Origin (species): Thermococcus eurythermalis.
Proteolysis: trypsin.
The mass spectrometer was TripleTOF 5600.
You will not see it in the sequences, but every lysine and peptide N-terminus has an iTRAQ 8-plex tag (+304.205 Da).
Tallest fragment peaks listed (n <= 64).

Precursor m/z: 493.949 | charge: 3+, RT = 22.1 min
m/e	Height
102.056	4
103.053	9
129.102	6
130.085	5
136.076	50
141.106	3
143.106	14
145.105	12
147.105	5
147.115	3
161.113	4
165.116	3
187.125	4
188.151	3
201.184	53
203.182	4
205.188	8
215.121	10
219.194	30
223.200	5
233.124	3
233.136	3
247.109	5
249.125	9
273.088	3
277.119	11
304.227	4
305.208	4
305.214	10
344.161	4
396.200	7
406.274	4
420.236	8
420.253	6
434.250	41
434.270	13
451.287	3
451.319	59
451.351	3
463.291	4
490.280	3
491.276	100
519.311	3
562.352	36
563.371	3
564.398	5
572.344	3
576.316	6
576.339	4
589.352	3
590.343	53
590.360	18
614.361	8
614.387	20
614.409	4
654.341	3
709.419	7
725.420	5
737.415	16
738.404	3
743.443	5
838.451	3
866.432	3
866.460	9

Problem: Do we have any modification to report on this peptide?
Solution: Nope.

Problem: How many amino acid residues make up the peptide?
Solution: Number of residues: 7.

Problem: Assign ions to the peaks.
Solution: 451.319 -> y1, 614.387 -> y2, 743.443 -> y3, 434.250 -> b1, 491.276 -> b2, 590.343 -> b3, 737.415 -> b4, 866.460 -> b5, 725.420 -> y3-H2O, 572.344 -> b3-H2O, 463.291 -> a2, 562.352 -> a3, 709.419 -> a4, 838.451 -> a5, 249.125 -> int. FE-CO, 277.119 -> int. FE, 102.056 -> imm. E, 136.076 -> imm. Y, 305.214 -> intact tag

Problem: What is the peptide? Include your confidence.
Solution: EGVFEYK, secure, 99%

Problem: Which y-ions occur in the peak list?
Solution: y1, y2 and y3.

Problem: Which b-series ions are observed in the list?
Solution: b1, b2, b3, b4 and b5.

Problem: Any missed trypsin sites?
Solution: No site was missed.

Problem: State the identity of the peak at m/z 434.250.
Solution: At m/z 434.250 the ion is b1, which denotes the first residue (E), charge 1+.